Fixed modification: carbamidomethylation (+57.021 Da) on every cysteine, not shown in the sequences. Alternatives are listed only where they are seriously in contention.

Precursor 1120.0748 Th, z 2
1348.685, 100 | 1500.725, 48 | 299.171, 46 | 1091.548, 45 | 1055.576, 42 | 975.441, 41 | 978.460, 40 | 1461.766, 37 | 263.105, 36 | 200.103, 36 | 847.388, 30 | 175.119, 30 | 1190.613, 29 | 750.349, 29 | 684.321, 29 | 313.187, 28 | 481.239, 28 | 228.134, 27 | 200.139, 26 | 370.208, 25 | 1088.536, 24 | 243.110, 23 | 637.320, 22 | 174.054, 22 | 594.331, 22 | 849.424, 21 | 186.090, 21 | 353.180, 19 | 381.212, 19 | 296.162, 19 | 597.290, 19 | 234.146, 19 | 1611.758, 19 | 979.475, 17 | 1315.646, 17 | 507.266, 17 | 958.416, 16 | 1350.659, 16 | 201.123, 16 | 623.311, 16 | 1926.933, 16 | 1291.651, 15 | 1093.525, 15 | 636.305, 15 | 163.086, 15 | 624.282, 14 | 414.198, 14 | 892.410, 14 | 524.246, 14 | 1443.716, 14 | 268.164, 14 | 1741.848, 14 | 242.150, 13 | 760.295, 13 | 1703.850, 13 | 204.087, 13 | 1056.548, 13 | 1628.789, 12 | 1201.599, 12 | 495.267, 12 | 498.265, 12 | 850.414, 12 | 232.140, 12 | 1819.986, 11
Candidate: QAIGQLQGGANLIQYSSEFSK (almost certain)
Modified residues: none | Calculated mass: 2238.1281 Da | Precursor error: +3.1 ppm | Bonds covered: 16 of 20 | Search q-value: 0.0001 | Protein match: Nuclear protein localization protein 4 homolog 1 (npl-4.1, H2KYU6) | Order taken from the database: Q1-A2, G9-A10, S17-E18, S20-K21
Peak assignments: 234.146 -> y2; 381.212 -> y3; 597.290 -> y5; 684.321 -> y6; 847.388 -> y7; 975.441 -> y8; 1088.536 -> y9; 1201.599 -> y10; 1315.646 -> y11; 1443.716 -> y13; 1500.725 -> y14; 1628.789 -> y15; 1741.848 -> y16; 1926.933 -> y18; 200.103 -> b2; 313.187 -> b3; 370.208 -> b4; 498.265 -> b5; 958.416 -> y8-NH3; 1611.758 -> y15-NH3; 296.162 -> b3-NH3; 353.180 -> b4-NH3; 481.239 -> b5-NH3; 594.331 -> b6-NH3; 242.150 -> int(AIG); 243.110 -> int(QGG); 299.171 -> int(IGQ)

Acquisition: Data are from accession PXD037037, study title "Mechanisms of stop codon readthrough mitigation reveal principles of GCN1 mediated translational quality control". The study's record names Caenorhabditis elegans and Homo sapiens. Digested with trypsin. Instrument: Q Exactive HF (fragmentation by HCD).